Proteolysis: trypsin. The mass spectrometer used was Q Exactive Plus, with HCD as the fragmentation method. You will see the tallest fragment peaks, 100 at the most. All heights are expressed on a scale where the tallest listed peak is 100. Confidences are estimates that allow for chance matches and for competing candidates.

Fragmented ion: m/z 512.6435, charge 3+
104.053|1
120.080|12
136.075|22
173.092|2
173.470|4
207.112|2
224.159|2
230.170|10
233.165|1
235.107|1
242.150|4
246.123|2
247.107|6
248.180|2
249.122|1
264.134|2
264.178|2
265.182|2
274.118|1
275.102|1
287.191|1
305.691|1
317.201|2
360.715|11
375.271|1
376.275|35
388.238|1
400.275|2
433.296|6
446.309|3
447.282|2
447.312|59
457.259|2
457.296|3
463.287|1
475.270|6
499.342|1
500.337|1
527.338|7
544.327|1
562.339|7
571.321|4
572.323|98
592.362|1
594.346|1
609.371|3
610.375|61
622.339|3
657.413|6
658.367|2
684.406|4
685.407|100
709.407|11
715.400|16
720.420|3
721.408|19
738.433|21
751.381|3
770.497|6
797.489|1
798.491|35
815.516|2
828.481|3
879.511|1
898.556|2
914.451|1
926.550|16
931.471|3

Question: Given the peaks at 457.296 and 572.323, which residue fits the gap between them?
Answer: The peaks are 115.027 apart, matching aspartate (D) with residue mass 115.027.

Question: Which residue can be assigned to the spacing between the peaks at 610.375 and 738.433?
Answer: Taking the difference yields 128.058, in agreement with glutamine (Q), residue mass 128.059.

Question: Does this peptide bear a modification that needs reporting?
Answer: Yes, report a TMT 6/10/11-plex tag on the N-terminus and a TMT 6/10/11-plex tag on K10.

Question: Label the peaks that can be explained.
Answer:
376.275 y1 +K(tmt)
447.312 y2 +A
224.159 y2²⁺
610.375 y3 +Y
305.691 y3²⁺
738.433 y4 +Q
287.191 b1 +(tmt)-G
400.275 b2 +L
457.296 b3 +G
572.323 b4 +D
685.407 b5 +L
798.491 b6 +L
926.550 b7 +Q
592.362 y3-H2O
720.420 y4-H2O
721.408 y4-NH3
544.327 a4
657.413 a5
770.497 a6
898.556 a7
207.112 int. YA-CO
235.107 int. YA
242.150 int. LQ
136.075 immonium Y
230.170 tag ion

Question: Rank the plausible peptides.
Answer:
1. (tmt)-GLGDLLQYAK(tmt) (confidence 0.99)

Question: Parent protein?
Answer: Thioredoxin domain-containing protein (CTHT_0038460, G0S8L0, Chaetomium thermophilum), residues 382 to 391.

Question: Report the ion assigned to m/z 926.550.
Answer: That peak, m/z 926.550, is b7: the first 7 residues (GLGDLLQ), charge 1+.

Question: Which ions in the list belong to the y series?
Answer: y1, y2, y3 and y4.

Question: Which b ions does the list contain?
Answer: b1, b2, b3, b4, b5, b6 and b7.